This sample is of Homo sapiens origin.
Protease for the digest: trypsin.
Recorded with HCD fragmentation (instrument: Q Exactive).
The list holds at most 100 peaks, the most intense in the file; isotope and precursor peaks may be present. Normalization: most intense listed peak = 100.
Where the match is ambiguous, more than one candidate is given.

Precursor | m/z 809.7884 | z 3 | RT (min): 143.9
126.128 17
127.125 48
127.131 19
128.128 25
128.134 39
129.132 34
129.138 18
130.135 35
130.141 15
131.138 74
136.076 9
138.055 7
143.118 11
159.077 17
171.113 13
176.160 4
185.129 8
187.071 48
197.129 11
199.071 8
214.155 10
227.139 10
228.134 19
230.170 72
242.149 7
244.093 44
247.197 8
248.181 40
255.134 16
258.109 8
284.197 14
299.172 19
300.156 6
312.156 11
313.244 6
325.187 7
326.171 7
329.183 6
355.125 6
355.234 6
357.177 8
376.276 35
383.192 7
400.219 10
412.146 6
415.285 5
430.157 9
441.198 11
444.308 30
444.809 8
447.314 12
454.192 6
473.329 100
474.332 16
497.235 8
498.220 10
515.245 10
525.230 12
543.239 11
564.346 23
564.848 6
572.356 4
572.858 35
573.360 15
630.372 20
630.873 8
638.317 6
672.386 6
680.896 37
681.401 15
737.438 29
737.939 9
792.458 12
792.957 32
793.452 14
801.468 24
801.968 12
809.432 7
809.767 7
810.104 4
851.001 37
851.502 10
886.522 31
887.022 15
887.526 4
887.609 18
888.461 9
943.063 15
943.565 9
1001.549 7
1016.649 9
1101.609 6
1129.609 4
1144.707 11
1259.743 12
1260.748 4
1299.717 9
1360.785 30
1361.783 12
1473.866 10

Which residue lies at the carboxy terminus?
K, lysine.

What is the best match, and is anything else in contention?
DAGEGLLAVQITDQEGK(+229.16)PK(+229.16), probability 99%

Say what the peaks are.
y2+ (473.33), reporter ion (131.14), whole tag (230.17), reporter ion (127.13), b2+ (187.07), b3+ (244.09), reporter ion (128.13), y11++ (851.00), y8++ (680.90), y6++ (572.86), reporter ion (130.14), y1+ (376.28), reporter ion (129.13), y10-NH3++ (792.96), y12++ (886.52), y8+ (1360.79), y4++ (444.31), y9++ (737.44), reporter ion (128.13), y10++ (801.47), y6-NH3++ (564.35), y7++ (630.37), reporter ion (127.13), AVQ internal (299.17), VQ internal (228.13), y4+ (887.61), reporter ion (129.14), a2+ (159.08), reporter ion (126.13), y2+ isotope (474.33), y12++ isotope (887.02), y13++ (943.06), reporter ion (130.14), y6++ isotope (573.36), y8++ isotope (681.40), GLL internal (284.20), y10-NH3++ isotope (793.45), GL internal (171.11), y8+ isotope (1361.78), b6-H2O+ (525.23), y10-H2O++ (792.46), y10++ isotope (801.97), y7+ (1259.74), b6+ (543.24), GL-CO internal (143.12), y6+ (1144.71), y9+ (1473.87), y11++ isotope (851.50), QI-CO internal (214.16), a6+ (515.25), b5+ (430.16), y9++ isotope (737.94), y13++ isotope (943.57), y5+ (1016.65), LA internal (185.13), GEGL internal (357.18), y4++ isotope (444.81), y7++ isotope (630.87), QE internal (258.11), QI internal (242.15), GLLA internal (355.23), EGL internal (300.16), b4-H2O+ (355.13), b7-H2O+ (638.32), y8-NH3++ (672.39), b5-H2O+ (412.15), y6-NH3++ isotope (564.85), GK(+229.16) internal (415.29), y12++ 2nd isotope (887.53), y7+ isotope (1260.75)

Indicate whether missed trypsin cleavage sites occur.
Missed cleavages: none.

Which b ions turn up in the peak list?
b2, b3, b5 and b6.